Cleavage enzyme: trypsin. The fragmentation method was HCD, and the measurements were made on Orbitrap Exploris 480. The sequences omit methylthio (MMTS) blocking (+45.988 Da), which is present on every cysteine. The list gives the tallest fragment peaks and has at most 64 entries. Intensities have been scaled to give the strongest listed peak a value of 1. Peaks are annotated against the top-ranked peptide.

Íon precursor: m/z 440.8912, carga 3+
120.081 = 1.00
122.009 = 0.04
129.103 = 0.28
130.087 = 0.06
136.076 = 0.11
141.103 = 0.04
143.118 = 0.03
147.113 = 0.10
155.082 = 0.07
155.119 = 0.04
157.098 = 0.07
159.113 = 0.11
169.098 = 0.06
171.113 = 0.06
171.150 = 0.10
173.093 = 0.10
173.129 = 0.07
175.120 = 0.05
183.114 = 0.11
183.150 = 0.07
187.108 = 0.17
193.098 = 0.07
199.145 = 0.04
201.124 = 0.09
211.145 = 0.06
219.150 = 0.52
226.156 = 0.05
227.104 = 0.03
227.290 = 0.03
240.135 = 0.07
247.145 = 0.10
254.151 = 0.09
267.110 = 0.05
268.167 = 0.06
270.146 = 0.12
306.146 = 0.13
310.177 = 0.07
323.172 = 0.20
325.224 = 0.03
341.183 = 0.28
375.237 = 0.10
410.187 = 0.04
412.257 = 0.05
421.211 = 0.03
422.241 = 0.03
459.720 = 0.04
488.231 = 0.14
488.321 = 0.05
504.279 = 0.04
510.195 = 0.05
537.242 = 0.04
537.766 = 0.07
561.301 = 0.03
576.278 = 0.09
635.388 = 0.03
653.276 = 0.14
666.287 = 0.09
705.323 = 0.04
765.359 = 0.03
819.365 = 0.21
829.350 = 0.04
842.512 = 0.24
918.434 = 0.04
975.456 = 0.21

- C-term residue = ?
  Lysine (K).

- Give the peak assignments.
  120.081 F immonium, 129.103 y1-H2O, 130.087 y1-NH3, 136.076 Y immonium, 147.113 y1, 157.098 int. VG, 171.150 int. VV-CO, 199.145 int. VV, 219.150 a2, 247.145 b2, 267.110 int. EH, 310.177 y2, 410.187 y6++, 421.211 y3-H2O, 459.720 y7++, 488.231 y8++, 510.195 int. NEHE, 537.766 y9++, 576.278 y4, 705.323 y5, 819.365 y6, 918.434 y7, 975.456 y8

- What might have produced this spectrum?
  FVVGVNEHEYK [high, 99%]

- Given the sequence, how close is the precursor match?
  We calculate m/z 440.8909, so the error is +0.6 ppm.